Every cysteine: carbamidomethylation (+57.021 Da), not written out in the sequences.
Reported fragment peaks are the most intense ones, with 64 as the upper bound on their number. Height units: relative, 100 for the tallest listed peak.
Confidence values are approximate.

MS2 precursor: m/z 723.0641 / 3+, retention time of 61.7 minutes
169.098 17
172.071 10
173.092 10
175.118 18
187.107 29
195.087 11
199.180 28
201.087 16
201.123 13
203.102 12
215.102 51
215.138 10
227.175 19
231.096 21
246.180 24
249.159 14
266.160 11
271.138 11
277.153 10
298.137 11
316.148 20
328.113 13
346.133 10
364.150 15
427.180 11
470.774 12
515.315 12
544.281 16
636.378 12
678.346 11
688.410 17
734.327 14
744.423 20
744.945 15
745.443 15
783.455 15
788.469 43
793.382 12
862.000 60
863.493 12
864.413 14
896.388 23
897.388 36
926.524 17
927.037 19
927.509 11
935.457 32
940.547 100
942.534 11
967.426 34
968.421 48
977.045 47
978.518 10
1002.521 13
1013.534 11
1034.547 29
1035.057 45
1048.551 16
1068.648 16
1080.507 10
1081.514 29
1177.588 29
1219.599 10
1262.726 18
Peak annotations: y2 246.180, y7 744.423, y9 940.547, y9++ 470.774, y10 1068.648, y12 1262.726, y13++ 688.410, y14++ 744.945, y15++ 788.469, y16++ 862.000, y17++ 926.524, y18++ 977.045, y19++ 1034.547, b2 215.102, b3 316.148, b3-H2O 298.137, b4-H2O 427.180, b10-H2O 1081.514, b19-NH3++ 1002.521, a2 187.107, internal-GH 195.087, internal-IL-CO 199.180, internal-SI 201.123, internal-TE-CO 203.102, internal-IL 227.175, internal-TE 231.096, internal-HK 266.160, internal-EFS 364.150, y14++ isotope 745.443, y19++ isotope 1035.057
Leading candidate: VDTEFSILGHKPVAANLEVK
Match confidence: near certain, 99%
PTMs: none | Chemical formula: C98H159N25O30 | Calculated monoisotopic mass: 2166.1685 Da | Intensity explained: 58% | Protein match: Apolipophorins (100120378, A0A7M7G5E8) | Location: 2357-2376 | Species: Nasonia vitripennis

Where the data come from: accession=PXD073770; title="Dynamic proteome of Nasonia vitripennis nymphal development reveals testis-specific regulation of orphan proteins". Organism of origin: Nasonia vitripennis. Protein digestion was performed with trypsin. Measured on Q Exactive HF.